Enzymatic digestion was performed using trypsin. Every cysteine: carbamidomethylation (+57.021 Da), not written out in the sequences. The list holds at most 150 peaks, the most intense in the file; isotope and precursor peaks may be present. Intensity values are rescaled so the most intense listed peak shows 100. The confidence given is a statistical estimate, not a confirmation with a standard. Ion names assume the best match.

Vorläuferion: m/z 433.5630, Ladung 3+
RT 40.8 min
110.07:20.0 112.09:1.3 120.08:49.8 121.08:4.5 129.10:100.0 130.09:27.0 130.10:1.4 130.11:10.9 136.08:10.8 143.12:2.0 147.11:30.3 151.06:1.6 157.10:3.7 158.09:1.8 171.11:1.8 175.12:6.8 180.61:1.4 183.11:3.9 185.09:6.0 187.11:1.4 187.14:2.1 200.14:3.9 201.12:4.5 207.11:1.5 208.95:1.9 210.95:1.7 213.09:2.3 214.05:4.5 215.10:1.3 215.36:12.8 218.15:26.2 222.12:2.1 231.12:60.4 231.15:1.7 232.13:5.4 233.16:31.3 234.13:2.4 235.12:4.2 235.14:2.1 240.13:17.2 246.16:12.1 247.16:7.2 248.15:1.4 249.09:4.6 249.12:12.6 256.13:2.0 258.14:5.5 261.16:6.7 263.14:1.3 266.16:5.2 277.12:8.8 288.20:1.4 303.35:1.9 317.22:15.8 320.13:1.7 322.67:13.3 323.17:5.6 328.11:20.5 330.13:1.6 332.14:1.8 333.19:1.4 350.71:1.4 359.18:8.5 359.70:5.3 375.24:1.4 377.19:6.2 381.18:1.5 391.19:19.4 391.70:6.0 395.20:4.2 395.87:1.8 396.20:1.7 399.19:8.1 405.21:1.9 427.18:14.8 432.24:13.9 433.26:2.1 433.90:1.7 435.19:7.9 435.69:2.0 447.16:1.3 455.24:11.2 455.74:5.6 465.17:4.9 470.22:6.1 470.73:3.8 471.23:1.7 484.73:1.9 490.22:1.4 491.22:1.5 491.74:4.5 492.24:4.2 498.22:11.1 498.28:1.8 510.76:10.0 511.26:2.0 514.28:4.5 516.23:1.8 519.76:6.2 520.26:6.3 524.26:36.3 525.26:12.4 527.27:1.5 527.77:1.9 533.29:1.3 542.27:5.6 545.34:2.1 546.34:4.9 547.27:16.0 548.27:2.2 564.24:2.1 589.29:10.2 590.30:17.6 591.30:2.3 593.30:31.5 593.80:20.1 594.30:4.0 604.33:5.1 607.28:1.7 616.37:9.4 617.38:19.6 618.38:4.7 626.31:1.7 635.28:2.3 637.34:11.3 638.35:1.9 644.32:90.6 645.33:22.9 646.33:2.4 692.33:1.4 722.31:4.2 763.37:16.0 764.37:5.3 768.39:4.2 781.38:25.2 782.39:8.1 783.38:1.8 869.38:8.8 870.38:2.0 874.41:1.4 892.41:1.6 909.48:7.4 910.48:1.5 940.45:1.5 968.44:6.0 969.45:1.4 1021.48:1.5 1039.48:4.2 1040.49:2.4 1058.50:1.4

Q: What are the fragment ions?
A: y1+ +K (147.11) | y2+ +A (218.15) | y3+ +V (317.22) | y5+ +DD (547.27) | y6+ +P (644.32) | y6++ (322.67) | y7+ +H (781.38) | y7++ (391.19) | y8+ +K (909.48) | y8++ (455.24) | y9++ +E (519.76) | y10++ +F (593.30) | y10+++ (395.87) | b2+ +IF (261.16) | b8++ (491.74) | y1-H2O+ (129.10) | y1-NH3+ (130.09) | y2-H2O+ (200.14) | y2-NH3+ (201.12) | y6-H2O+ (626.31) | y7-H2O+ (763.37) | y9-H2O++ (510.76) | b5-H2O+ (637.34) | a2+ (233.16) | internal VA-CO (143.12) | internal VA (171.11) | internal PD-CO (185.09) | internal DV-CO (187.11) | internal PD (213.09) | internal DV (215.10) | internal HP (235.12) | internal EK-H2O (240.13) | internal FE-CO (249.12) | internal EK (258.14) | internal KH (266.16) | internal FE (277.12) | internal PDD (328.11) | internal DDV (330.13) | internal EKH-H2O (377.19) | internal EKH (395.20) | internal FEK (405.21) | internal PDDV (427.18) | internal HPDD (465.17) | internal PDDVA (498.22) | internal FEKH (542.27) | imm H (110.07) | imm F (120.08) | imm F 13C (121.08) | y1-H2O+ 13C (130.11) | y6++ 13C (323.17) | y7++ 13C (391.70) | y10+++ 13C (396.20) | y8++ 13C (455.74) | b8++ 13C (492.24) | y9-H2O++ 13C (511.26) | y9++ 13C (520.26) | y5+ 13C (548.27) | y10++ 13C (593.80) | y10++ 13C2 (594.30) | b5-H2O+ 13C (638.35) | y6+ 13C (645.33) | y6+ 13C2 (646.33) | y7-H2O+ 13C (764.37) | y7+ 13C (782.39) | y8+ 13C (910.48)

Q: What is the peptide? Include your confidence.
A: IFEKHPDDVAK
Chance of being right: 99%
Lower-ranked matches: none close